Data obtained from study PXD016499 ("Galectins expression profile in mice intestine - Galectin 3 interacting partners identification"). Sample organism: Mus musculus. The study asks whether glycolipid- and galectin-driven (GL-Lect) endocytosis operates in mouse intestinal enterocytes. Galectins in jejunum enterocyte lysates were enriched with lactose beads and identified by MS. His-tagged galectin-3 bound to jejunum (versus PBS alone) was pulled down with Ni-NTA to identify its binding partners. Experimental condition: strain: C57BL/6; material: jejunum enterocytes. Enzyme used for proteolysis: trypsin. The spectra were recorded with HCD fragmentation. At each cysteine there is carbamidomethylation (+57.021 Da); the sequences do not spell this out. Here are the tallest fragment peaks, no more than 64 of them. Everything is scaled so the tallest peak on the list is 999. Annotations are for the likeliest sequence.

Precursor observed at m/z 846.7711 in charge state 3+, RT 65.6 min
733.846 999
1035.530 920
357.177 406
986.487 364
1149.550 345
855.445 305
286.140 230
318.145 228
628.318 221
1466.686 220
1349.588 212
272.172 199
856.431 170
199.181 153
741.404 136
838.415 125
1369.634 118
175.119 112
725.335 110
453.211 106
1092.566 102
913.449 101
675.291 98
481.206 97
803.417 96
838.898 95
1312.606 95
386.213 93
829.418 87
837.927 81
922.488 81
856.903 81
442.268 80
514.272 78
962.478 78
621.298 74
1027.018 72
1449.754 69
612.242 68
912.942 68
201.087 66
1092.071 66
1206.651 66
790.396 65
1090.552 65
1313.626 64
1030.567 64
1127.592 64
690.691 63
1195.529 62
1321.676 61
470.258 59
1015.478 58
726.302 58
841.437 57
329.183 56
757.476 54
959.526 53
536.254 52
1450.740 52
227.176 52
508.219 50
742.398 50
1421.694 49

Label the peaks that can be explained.
175.119 is y1 +R; 272.172 is y2 +P; 386.213 is y3 +N; 514.272 is y4 +Q; 628.318 is y5 +N; 741.404 is y6 +L; 855.445 is y7 +N; 986.487 is y8 +M; 1149.550 is y9 +Y; 1312.606 is y10 +Y; 1369.634 is y11 +G; 1466.686 is y12 +P; 733.846 is y12²⁺; 790.396 is y13²⁺ +L; 201.087 is b2 +EA; 959.526 is b8; 838.415 is y7-NH3; 725.335 is y12-NH3²⁺; 829.418 is b7-NH3; 199.181 is internal LL-CO; 227.176 is internal LL; 318.145 is internal PGY; 481.206 is internal PGYY

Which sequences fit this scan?
EAEFLQKLLPGYYMNLNQNPR
Est. probability: 90%

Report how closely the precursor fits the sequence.
The calculated m/z equals 846.7652; accordingly, the error equals +7.0 ppm.